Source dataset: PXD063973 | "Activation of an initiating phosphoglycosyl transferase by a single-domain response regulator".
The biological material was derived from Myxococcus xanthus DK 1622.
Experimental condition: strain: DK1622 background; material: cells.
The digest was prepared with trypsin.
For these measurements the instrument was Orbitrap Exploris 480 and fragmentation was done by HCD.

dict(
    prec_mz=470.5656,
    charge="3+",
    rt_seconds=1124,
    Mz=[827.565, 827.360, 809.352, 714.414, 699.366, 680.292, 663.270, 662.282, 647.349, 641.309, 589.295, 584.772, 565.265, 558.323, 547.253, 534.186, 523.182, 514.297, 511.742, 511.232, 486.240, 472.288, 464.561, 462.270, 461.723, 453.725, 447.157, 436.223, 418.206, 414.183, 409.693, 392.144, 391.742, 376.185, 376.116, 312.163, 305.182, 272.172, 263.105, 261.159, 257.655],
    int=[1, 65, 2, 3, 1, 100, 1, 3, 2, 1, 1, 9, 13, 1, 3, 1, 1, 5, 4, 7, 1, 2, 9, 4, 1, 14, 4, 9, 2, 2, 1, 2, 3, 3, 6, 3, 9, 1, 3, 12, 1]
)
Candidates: {"QLFDAPDRYER": "high, 99%"}
Elemental formula: C62H92N18O20; Error: +1.0 ppm; Intensity explained: 15%; Taxon: Myxococcus xanthus; Measured neutral mass: 1408.675 Da; Stretches of unproven order: P6-D7, R8-R11
Labelled peaks:
312.163	y4²⁺
409.693	y6-NH3²⁺
418.206	y6²⁺
453.725	y7²⁺
464.561	parent-H2O³⁺
486.240	b4-H2O
511.232	y8²⁺
584.772	y9²⁺
641.309	y10²⁺
Probably mixed in: LFDEMASK, charge 2, m/z 470.73; its peaks: b2 261.159, y3 305.182, b3 376.185, y4 436.223, y5 565.265, y6 680.292, y7 827.360